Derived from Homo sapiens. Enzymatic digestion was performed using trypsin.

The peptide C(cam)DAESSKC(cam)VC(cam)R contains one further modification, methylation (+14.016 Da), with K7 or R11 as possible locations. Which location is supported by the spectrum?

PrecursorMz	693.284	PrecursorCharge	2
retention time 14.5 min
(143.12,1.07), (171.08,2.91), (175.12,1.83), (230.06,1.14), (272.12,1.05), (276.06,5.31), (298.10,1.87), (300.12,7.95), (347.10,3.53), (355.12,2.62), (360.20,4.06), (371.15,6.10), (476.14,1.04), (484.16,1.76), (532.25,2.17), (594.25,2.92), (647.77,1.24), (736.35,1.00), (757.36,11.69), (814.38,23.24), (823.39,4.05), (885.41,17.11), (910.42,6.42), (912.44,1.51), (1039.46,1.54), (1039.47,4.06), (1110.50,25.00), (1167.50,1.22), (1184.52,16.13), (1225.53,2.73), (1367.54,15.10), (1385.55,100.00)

y1 at 175.12 and y4 at 594.25 can be explained by K7 but not by R11. Site: K7. Peptide: C(cam)DAESSK(me)C(cam)VC(cam)R.

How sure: good
Ion assignments:
precursor: 1385.55
y9: 1110.50
y7: 910.42
b2: 276.06
y6: 823.39
b3: 347.10
y4: 594.25
y10: 1225.53
y1: 175.12
y8: 1039.46
b4: 476.14
y5: 736.35